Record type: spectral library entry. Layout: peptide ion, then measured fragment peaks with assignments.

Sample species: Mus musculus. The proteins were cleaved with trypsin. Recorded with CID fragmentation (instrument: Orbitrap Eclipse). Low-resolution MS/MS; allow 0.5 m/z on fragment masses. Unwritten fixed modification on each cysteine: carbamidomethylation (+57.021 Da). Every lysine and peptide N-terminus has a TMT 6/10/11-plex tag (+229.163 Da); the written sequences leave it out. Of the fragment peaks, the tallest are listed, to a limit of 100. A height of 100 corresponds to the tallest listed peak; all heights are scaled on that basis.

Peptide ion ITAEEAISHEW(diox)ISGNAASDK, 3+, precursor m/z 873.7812
764.94/100 [b11^2+]  655.94/86 [b10^2+]  821.69/85 [b12^2+]  1091.63/63 [y9]
978.32/53 [y8]  841.69/39  855.99/38 [b13-H2O^2+]  986.16/31 [b16^2+]
864.71/27  957.50/25 [b7]  819.81/23  756.03/22 [b11-H2O^2+]
1021.70/22 [b17^2+]  376.24/21 [y1]  649.21/20 [y4]  1122.60/20 [b19^2+]
891.40/20 [y7]  852.64/19  950.54/18 [b15^2+]  844.52/18 [b6]
834.10/17  773.33/16 [b5]  861.74/16  830.41/16
812.60/15 [b12-H2O^2+]  979.36/15 [y8 13C]  1044.45/15 [b8]  851.75/15
1309.56/14 [y10]  578.26/13 [y3]  820.83/12  1310.70/11
629.18/11  720.35/10 [y5]  858.23/10  808.08/10
847.06/10  857.50/9  1026.43/9 [b8-H2O]  862.40/9
1117.72/8  582.17/8  1232.67/8  1118.46/8
641.98/8  1113.78/8  893.35/8 [b14^2+]  1073.88/8
831.67/7  941.54/7  846.28/7  977.48/7
835.31/7  1056.13/6  1146.45/6  798.41/6
795.32/6  582.63/6  1139.20/6 [y19^2+]  811.64/6
816.37/6  514.14/6  1223.04/6  892.53/6 [y7 13C]
961.46/6 [y8-NH3]  572.42/5  630.03/5  807.31/5
958.49/5 [b7 13C]  1012.27/5  788.44/5 [y12^2+]  829.36/5
845.49/5 [b6 13C]  859.10/5  853.83/5  354.14/5
577.20/5  809.21/5  591.25/5  742.74/5
749.40/5  817.48/4  832.76/4  760.38/4
721.34/4 [y5 13C]  1027.39/4 [b8-H2O 13C]  976.54/4  1092.76/4 [y9 13C]
685.02/4  646.81/4  748.73/4  1047.44/4
750.55/4  716.50/4  815.20/4  1233.51/4
842.58/4  988.29/4  377.10/4 [y1 13C]  838.60/4
How sure: 90%